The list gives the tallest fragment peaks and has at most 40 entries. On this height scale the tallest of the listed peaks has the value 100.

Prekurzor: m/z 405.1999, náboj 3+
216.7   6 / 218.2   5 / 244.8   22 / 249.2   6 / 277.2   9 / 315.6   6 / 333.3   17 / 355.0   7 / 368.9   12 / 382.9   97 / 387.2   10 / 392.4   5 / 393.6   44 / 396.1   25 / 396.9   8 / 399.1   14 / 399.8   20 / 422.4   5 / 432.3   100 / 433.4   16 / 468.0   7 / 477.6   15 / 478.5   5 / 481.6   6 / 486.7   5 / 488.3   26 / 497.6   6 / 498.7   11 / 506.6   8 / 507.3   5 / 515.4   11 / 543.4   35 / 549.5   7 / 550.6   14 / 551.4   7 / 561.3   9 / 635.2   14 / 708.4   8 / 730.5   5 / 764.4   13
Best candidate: EGYRFEVDAK (confidence 0.99)
Elemental formula: C54H80N14O18 | Bonds covered: 5 of 9 | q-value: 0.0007 | Residues whose order the peaks leave open: E1-R4, A9-K10
Annotated peaks:
216.7   6 y4++ / 218.2   5 y2 / 244.8   22 none / 249.2   6 none / 277.2   9 none / 315.6   6 none / 333.3   17 y3 / 355.0   7 y6++ / 368.9   12 none / 382.9   97 b6-H2O++ / 387.2   10 none / 392.4   5 none / 393.6   44 none / 396.1   25 none / 396.9   8 none / 399.1   14 none / 399.8   20 none / 422.4   5 none / 432.3   100 y4 / 433.4   16 y4 isotope / 468.0   7 none / 477.6   15 none / 478.5   5 none / 481.6   6 none / 486.7   5 none / 488.3   26 b4-H2O / 497.6   6 none / 498.7   11 b8++ / 506.6   8 none / 507.3   5 none / 515.4   11 none / 543.4   35 none / 549.5   7 none / 550.6   14 none / 551.4   7 none / 561.3   9 y5 / 635.2   14 none / 708.4   8 y6 / 730.5   5 none / 764.4   13 b6-H2O

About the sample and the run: The study's record names Bathymodiolus thermophilus and Bathymodiolus azoricus. The sample: material: gill tissue. The proteins had been digested by trypsin. Low-resolution MS/MS; allow 0.5 m/z on fragment masses.